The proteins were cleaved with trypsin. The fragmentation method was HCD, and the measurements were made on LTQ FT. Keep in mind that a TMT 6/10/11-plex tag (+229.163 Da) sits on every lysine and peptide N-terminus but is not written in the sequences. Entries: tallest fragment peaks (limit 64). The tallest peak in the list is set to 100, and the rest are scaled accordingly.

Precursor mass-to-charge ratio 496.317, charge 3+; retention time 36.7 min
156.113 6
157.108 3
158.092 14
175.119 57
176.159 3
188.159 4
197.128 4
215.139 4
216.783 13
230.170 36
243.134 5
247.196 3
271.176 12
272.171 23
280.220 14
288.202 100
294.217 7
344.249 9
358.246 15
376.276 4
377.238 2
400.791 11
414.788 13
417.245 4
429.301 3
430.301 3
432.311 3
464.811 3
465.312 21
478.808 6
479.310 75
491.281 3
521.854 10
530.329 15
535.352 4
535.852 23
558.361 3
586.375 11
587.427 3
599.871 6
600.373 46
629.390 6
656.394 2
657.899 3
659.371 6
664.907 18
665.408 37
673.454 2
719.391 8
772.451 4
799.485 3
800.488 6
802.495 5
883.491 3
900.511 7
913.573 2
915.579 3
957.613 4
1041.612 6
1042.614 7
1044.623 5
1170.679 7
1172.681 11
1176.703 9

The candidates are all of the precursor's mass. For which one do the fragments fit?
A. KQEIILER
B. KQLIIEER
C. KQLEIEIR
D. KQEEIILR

Best fit: C
The matched b and y ions number 11 for A, 8 for B, 15 for C and 8 for D.

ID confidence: very strong, 99%
Peak identities: 157.108 is y1-H2O; 158.092 is y1-NH3; 175.119 is y1; 215.139 is LE-CO internal; 230.170 is whole tag; 243.134 is LE internal; 271.176 is y2-NH3; 288.202 is y2; 294.217 is b1^2; 358.246 is b2^2; 414.788 is b3^2; 417.245 is y3; 479.310 is b4^2; 530.329 is y4; 535.852 is b5^2; 587.427 is b1; 600.373 is b6^2; 659.371 is y5; 772.451 is y6; 883.491 is y7-NH3; 900.511 is y7; 957.613 is b4